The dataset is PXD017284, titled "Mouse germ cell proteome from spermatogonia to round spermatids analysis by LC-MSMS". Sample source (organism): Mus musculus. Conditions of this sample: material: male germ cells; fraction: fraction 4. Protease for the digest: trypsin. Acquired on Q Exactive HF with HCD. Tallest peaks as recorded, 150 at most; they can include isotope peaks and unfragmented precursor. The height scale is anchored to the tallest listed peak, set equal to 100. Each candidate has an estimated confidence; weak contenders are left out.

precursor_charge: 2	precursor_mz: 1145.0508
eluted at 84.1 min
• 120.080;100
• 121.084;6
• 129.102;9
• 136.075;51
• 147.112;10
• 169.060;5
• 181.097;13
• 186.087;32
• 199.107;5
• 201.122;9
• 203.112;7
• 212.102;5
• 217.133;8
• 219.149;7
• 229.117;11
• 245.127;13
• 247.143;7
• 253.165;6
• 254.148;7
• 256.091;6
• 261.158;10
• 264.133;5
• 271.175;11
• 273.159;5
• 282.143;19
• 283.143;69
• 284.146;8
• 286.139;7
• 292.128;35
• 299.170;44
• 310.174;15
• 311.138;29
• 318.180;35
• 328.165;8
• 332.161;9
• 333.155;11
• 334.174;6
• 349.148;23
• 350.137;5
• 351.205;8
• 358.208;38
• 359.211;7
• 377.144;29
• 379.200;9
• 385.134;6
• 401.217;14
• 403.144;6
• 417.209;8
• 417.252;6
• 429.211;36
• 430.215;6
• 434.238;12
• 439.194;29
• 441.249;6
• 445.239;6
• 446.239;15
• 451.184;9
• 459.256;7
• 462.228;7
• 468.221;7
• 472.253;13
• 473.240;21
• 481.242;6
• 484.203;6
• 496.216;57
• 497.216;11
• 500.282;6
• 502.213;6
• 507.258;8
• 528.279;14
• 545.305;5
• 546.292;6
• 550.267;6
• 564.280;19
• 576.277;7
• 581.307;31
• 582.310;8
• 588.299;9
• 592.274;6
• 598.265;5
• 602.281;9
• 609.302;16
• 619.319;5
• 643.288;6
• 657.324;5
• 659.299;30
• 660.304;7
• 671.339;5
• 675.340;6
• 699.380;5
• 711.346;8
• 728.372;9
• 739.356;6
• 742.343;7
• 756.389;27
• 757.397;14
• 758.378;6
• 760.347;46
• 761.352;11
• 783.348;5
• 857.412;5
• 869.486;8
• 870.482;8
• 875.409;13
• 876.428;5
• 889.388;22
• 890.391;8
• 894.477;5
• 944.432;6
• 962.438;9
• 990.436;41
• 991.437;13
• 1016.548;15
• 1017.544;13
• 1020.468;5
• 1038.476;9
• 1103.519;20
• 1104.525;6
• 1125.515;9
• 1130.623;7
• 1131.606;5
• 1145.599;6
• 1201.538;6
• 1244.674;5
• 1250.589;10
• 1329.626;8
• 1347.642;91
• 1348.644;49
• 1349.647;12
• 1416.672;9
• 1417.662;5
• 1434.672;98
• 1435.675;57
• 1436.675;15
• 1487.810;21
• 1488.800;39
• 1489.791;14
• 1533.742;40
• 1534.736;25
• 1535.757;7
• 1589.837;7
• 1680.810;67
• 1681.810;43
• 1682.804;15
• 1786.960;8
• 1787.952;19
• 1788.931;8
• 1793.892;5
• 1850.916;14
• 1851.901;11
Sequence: FYQGIFVSPFLTETGEYYK, firm, 99%
PTMs: none
Calculated mass: 2288.1041 Da
Error: -7.5 ppm
Matched intensity: 65%
Bonds covered: 17 of 18
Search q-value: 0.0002
Source protein: Cullin-2 (Cul2, Q9D4H8)
Location: 202-220
Taxon: Mus musculus
Precursor neutral mass: 2288.087 Da
Order not fixed by the main ion series: F1-Y2
Peaks accounted for:
- y1, 147.112
- y2, 310.174
- y3, 473.240
- y4, 602.281
- y5, 659.299
- y6, 760.347
- y7, 889.388
- y8, 990.436
- y9, 1103.519
- y10, 1250.589
- y11, 1347.642
- y12, 1434.672
- y13, 1533.742
- y14, 1680.810
- y15, 1793.892
- y16, 1850.916
- b2, 311.138
- b3, 439.194
- b4, 496.216
- b5, 609.302
- y1-18, 129.102
- y6-18, 742.343
- y11-18, 1329.626
- y12-18, 1416.672
- b5-17, 592.274
- a2, 283.143
- a4, 468.221
- a5, 581.307
- int(QG), 186.087
- int(PF-28), 217.133
- int(FV-28), 219.149
- int(PF), 245.127
- int(FV), 247.143
- int(IF), 261.158
- int(YQ-28), 264.133
- int(YQ), 292.128
- int(QGI), 299.170
- int(GIF), 318.180
- int(SPF), 332.161
- int(FVS), 334.174
- int(YQG), 349.148
- int(QGIF), 446.239
- int(TGEY), 451.184
- int(PFLT), 459.256
- int(PFLTE), 588.299
- imm. F, 120.080
- imm. Y, 136.075
- imm. F+i, 121.084
- a2+i, 284.146
- b4+i, 497.216
- a5+i, 582.310
- y5+i, 660.304
- y6+i, 761.352
- y7+i, 890.391
- y8+i, 991.437
- y9+i, 1104.525
- y11+i, 1348.644
- y11+2i, 1349.647
- y12+i, 1435.675
- y12+2i, 1436.675
- y13+i, 1534.736
- y14+i, 1681.810
- y14+2i, 1682.804
Likely also present: VEGSEPTTPFNLFIGNLNPNK (2+), giving b2 229.117, b3 286.139, y3 358.208, y4 472.253, b5 502.213, y6 699.380, y8 869.486, y9 1016.548